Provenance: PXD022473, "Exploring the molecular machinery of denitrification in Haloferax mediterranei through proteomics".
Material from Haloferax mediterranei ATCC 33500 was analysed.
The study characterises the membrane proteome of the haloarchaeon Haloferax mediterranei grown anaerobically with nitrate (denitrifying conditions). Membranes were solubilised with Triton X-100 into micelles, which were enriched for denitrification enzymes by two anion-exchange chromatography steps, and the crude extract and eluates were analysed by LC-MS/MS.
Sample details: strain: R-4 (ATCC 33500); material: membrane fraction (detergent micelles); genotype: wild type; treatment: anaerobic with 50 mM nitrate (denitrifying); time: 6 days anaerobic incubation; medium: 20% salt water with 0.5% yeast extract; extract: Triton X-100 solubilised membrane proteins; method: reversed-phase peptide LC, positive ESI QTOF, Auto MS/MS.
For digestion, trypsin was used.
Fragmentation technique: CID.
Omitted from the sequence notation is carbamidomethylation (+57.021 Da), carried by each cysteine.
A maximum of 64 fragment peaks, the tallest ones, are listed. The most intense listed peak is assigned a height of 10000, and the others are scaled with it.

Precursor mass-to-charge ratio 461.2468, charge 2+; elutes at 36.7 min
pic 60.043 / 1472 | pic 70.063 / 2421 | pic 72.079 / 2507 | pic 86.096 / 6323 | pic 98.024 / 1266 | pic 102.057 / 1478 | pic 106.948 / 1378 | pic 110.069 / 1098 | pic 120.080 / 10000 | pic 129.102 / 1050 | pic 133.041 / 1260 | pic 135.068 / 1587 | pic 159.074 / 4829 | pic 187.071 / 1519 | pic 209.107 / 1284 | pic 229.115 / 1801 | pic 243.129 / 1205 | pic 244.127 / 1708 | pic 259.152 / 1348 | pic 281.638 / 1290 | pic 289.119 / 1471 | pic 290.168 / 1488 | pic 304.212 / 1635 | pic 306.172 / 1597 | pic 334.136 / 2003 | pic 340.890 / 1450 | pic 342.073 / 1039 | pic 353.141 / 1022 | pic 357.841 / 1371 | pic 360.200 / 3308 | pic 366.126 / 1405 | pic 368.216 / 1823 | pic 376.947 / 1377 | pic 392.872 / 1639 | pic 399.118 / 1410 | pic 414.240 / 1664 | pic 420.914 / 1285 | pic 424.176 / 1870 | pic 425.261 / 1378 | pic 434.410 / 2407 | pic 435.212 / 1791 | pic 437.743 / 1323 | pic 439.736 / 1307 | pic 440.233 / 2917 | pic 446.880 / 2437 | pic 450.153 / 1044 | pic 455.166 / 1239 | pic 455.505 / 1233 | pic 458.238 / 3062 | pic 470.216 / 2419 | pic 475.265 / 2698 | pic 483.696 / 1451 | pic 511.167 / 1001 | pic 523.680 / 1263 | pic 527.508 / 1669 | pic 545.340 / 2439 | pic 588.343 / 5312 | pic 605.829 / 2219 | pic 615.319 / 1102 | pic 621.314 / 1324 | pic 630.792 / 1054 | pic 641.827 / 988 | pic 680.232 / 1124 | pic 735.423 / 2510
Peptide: DAFLEK(carb)R
Match confidence: 75%
Close rivals: none of these - 25%
Measured neutral mass: 920.479 Da
Matched peaks: 475.265 y3 | 588.343 y4 | 735.423 y5 | 368.216 y5^2+ | 187.071 b2 | 334.136 b3 | 458.238 y3-NH3 | 159.074 a2 | 86.096 immonium L/I | 120.080 immonium F